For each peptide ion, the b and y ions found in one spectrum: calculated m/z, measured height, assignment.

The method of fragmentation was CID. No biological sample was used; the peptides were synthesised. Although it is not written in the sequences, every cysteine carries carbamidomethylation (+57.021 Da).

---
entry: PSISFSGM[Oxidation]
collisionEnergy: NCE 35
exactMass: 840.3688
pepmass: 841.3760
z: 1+
x: [298.176, 310.107, 385.208, 457.175, 532.277, 544.207, 619.309, 657.291, 676.330, 744.323]
int: [9, 32, 17, 45, 53, 100, 49, 49, 74, 14]
assignment: ["b3", "y3", "b4", "y4", "b5", "y5", "b6", "y6", "b7", "y7"]

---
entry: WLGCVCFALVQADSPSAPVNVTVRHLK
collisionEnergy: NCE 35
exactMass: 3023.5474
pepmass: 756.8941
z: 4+
x: [260.197, 277.182, 300.171, 322.866, 326.716, 355.889, 357.192, 377.240, 397.256, 411.919, 426.774, 440.930, 473.281, 483.796, 502.291, 517.223, 533.330, 540.634, 553.357, 564.313, 581.856, 606.999, 616.291, 617.375, 640.022, 652.425, 660.891, 677.716, 701.395, 709.417, 750.418, 776.322, 803.762, 810.447, 836.785, 845.965, 852.541, 890.128, 909.135, 909.995, 922.460, 923.390, 946.830, 959.529, 966.584, 994.427, 1016.071, 1051.589, 1065.653, 1107.511, 1125.124, 1162.705, 1205.139, 1206.580, 1233.743, 1254.673, 1314.657, 1334.638, 1383.186]
int: [2, 1, 4, 2, 3, 4, 5, 1, 3, 2, 3, 5, 13, 5, 6, 3, 4, 7, 6, 8, 10, 17, 10, 13, 20, 14, 15, 11, 17, 66, 3, 9, 6, 100, 15, 78, 6, 14, 7, 52, 10, 17, 11, 19, 8, 19, 9, 7, 3, 35, 3, 3, 1, 11, 2, 2, 1, 1, 1]
assignment: ["y2", "y4^2", "b2", "y8^3", "y5^2", "y9^3", "b3", "y6^2", "y3", "y11^3", "y7^2", "y12^3", "y13^3", "y8^2", "y14^3", "b4", "y9^2", "y15^3", "y4", "y16^3", "y10^2", "y17^3", "b5", "y11^2", "y18^3", "y5", "y12^2", "y19^3", "y20^3", "y13^2", "y21^3", "b6", "y22^3", "y15^2", "y23^3", "y16^2", "y7", "y24^3", "y25^3", "y17^2", "b25^3", "b7", "y26^3", "y18^2", "y8", "b8", "y19^2", "y20^2", "y9", "b9", "y21^2", "y10", "y22^2", "b10", "y11", "y23^2", "b24^2", "b11", "b25^2"]

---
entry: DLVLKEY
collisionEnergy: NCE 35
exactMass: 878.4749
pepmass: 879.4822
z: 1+
x: [328.187, 439.219, 441.271, 552.303, 569.366, 651.371, 698.408, 764.455]
int: [38, 20, 29, 21, 9, 7, 100, 12]
assignment: ["b3", "y3", "b4", "y4", "b5", "y5", "b6", "y6"]

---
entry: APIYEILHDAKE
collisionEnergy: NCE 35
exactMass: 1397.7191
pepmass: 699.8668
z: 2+
x: [276.155, 282.181, 347.193, 356.685, 445.245, 462.219, 469.261, 477.748, 526.774, 559.280, 562.293, 574.287, 599.278, 615.822, 626.340, 664.348, 687.371, 712.362, 800.455, 825.446, 937.514, 954.489, 1052.541, 1117.552, 1123.578, 1230.636, 1251.673]
int: [11, 7, 27, 1, 12, 22, 2, 3, 15, 10, 16, 16, 50, 18, 72, 41, 18, 23, 23, 36, 36, 38, 76, 55, 100, 19, 5]
assignment: ["y2", "b3", "y3", "y6^2", "b4", "y4", "b8^2", "y8^2", "b9^2", "y9^2", "b10^2", "b5", "y5", "y10^2", "b11^2", "y11^2", "b6", "y6", "b7", "y7", "b8", "y8", "b9", "y9", "b10", "y10", "b11"]

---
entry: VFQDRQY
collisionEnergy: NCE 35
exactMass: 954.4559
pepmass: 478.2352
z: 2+
x: [182.081, 247.144, 310.140, 355.167, 375.203, 387.698, 428.701, 466.241, 490.230, 581.268, 646.331, 709.326, 774.389, 856.395]
int: [11, 33, 2, 17, 11, 8, 20, 7, 2, 34, 6, 100, 19, 8]
assignment: ["y1", "b2", "y2", "y5^2", "b3", "b6^2", "y6^2", "y3", "b4", "y4", "b5", "y5", "b6", "y6"]

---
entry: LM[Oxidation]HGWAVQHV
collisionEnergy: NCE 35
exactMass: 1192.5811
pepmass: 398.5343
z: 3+
x: [118.086, 192.106, 199.596, 228.107, 241.640, 255.145, 261.127, 277.158, 321.147, 356.665, 370.198, 383.204, 398.709, 406.200, 455.207, 467.238, 470.229, 482.272, 538.758, 540.756, 553.309, 641.286, 712.324, 796.410, 811.392, 939.451]
int: [2, 3, 3, 5, 32, 21, 3, 14, 100, 49, 36, 59, 2, 4, 8, 21, 12, 78, 44, 41, 85, 15, 18, 3, 1, 3]
assignment: ["y1", "y3^2", "b3^2", "b4^2", "y4^2", "y2", "b2", "y5^2", "b5^2", "b6^2", "y6^2", "y3", "y7^2", "b7^2", "b4", "y8^2", "b8^2", "y4", "b9^2", "y9^2", "y5", "b5", "b6", "y7", "b7", "b8"]

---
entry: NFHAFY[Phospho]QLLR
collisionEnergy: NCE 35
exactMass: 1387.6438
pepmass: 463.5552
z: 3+
x: [175.119, 200.092, 201.147, 262.119, 265.176, 288.203, 309.145, 386.691, 399.178, 401.287, 430.660, 470.215, 494.689, 495.744, 529.346, 551.231, 564.273, 607.773, 617.283, 637.808, 772.375, 860.313, 988.371, 990.481, 1101.455]
int: [24, 7, 5, 11, 7, 70, 3, 32, 14, 100, 37, 1, 49, 8, 41, 54, 38, 11, 19, 28, 8, 4, 11, 1, 1]
assignment: ["y1", "b3^2", "y3^2", "b2", "y4^2", "y2", "b5^2", "y5^2", "b3", "y3", "b6^2", "b4", "b7^2", "y7^2", "y4", "b8^2", "y8^2", "b9^2", "b5", "y9^2", "y5", "b6", "b7", "y7", "b8"]

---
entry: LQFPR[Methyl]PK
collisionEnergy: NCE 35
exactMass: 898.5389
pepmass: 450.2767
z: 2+
x: [242.150, 244.166, 328.698, 329.705, 389.218, 393.735, 414.282, 511.335, 656.388, 658.404]
int: [42, 8, 8, 5, 17, 10, 2, 49, 3, 100]
assignment: ["b2", "y2", "b5^2", "y5^2", "b3", "y6^2", "y3", "y4", "b5", "y5"]

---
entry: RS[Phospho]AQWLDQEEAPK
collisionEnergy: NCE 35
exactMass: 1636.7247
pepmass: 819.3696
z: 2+
x: [244.166, 315.203, 324.107, 444.245, 523.202, 558.272, 573.288, 597.751, 657.820, 662.272, 697.790, 701.346, 709.282, 741.319, 746.317, 822.366, 929.457, 937.393, 1065.451, 1115.537, 1194.494, 1243.595, 1314.632, 1323.536, 1394.574, 1481.631, 1491.626]
int: [19, 28, 10, 27, 20, 1, 9, 2, 3, 2, 6, 100, 18, 5, 4, 2, 23, 62, 11, 21, 8, 6, 28, 25, 51, 4, 2]
assignment: ["y2", "y3", "b2", "y4", "b4", "y9^2", "y5", "b9^2", "y11^2", "b10^2", "b11^2", "y6", "b5", "y12^2", "b12^2", "b6", "y8", "b7", "b8", "y9", "b9", "y10", "y11", "b10", "b11", "y12", "b12"]

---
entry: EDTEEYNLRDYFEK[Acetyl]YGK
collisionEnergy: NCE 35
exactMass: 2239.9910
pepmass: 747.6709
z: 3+
x: [245.077, 269.155, 333.676, 367.198, 407.211, 475.167, 488.742, 537.303, 575.754, 604.210, 624.306, 633.268, 666.346, 680.848, 714.799, 737.870, 788.334, 813.414, 819.402, 883.923, 948.444, 976.477, 994.400, 998.968, 1019.439, 1056.481, 1091.504, 1247.605, 1704.702]
int: [1, 1, 2, 5, 5, 1, 2, 7, 1, 1, 33, 2, 28, 11, 1, 46, 1, 19, 100, 68, 21, 11, 1, 22, 1, 2, 8, 6, 1]
assignment: ["b2", "y4^2", "y5^2", "y3", "y6^2", "b4", "y7^2", "y4", "b9^2", "b5", "y9^2", "b10^2", "y5", "y10^2", "b11^2", "y11^2", "b12^2", "y6", "y12^2", "y13^2", "y14^2", "y7", "b8", "y15^2", "b15^2", "y16^2", "y8", "y9", "b13"]

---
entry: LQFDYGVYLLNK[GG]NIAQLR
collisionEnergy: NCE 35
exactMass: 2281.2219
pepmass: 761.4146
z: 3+
x: [242.150, 288.203, 357.716, 389.218, 416.262, 478.785, 487.299, 504.245, 535.807, 592.349, 600.383, 648.891, 667.309, 714.426, 724.330, 730.423, 779.957, 784.909, 808.468, 823.398, 841.930, 889.999, 898.473, 933.991, 947.513, 956.564, 986.462, 998.020, 1054.562, 1070.607, 1085.076, 1099.546, 1183.691, 1212.630, 1296.775, 1459.838, 1866.975]
int: [31, 8, 2, 7, 12, 5, 35, 6, 15, 14, 8, 10, 7, 20, 26, 22, 6, 1, 63, 9, 1, 19, 2, 2, 100, 6, 6, 2, 4, 12, 4, 7, 6, 3, 4, 4, 3]
assignment: ["b2", "y2", "y6^2", "b3", "y3", "y7^2", "y4", "b4", "y8^2", "y9^2", "y5", "y10^2", "b5", "y6", "b6", "y11^2", "y12^2", "b12^2", "y13^2", "b7", "b13^2", "y14^2", "b14^2", "b15^2", "y15^2", "y7", "b8", "b16^2", "b17^2", "y8", "y17^2", "b9", "y9", "b10", "y10", "y11", "b15"]

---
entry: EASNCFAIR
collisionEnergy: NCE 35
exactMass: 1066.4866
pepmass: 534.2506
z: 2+
x: [175.119, 201.087, 288.203, 333.673, 359.240, 390.695, 402.162, 434.211, 469.729, 506.309, 562.193, 666.339, 709.261, 780.382, 867.414, 893.382]
int: [40, 5, 100, 3, 96, 13, 5, 40, 3, 82, 4, 50, 2, 14, 27, 5]
assignment: ["y1", "b2", "y2", "y5^2", "y3", "y6^2", "b4", "y7^2", "y8^2", "y4", "b5", "y5", "b6", "y6", "y7", "b8"]

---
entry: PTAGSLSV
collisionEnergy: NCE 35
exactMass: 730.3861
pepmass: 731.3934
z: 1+
x: [270.145, 318.202, 327.166, 414.198, 462.256, 527.282, 533.293, 614.314, 634.341]
int: [5, 2, 22, 30, 8, 100, 38, 92, 10]
assignment: ["b3", "y3", "b4", "b5", "y5", "b6", "y6", "b7", "y7"]

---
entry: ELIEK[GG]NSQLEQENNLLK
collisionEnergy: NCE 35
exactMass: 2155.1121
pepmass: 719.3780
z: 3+
x: [243.134, 244.166, 260.197, 301.187, 356.218, 373.281, 421.224, 429.738, 464.740, 485.261, 487.324, 494.259, 528.770, 550.801, 585.312, 601.367, 614.830, 649.833, 658.346, 727.398, 730.409, 778.384, 835.405, 836.437, 841.441, 858.468, 892.427, 900.958, 928.473, 948.969, 957.500, 987.511, 1005.511, 1014.042, 1056.532, 1100.595, 1169.616, 1228.653, 1298.659]
int: [25, 4, 19, 1, 9, 13, 11, 16, 6, 23, 21, 14, 7, 38, 20, 51, 18, 29, 23, 5, 61, 15, 4, 56, 27, 100, 44, 81, 8, 26, 81, 72, 36, 6, 13, 29, 8, 2, 3]
assignment: ["b2", "y4^2", "y2", "y5^2", "b3", "y3", "b6^2", "y7^2", "b7^2", "b4", "y4", "y8^2", "b8^2", "y9^2", "b9^2", "y5", "y10^2", "b10^2", "y11^2", "b5", "y6", "b12^2", "b13^2", "y13^2", "b6", "y7", "b14^2", "y14^2", "b7", "b15^2", "y15^2", "y8", "b16^2", "y16^2", "b8", "y9", "b9", "y10", "b10"]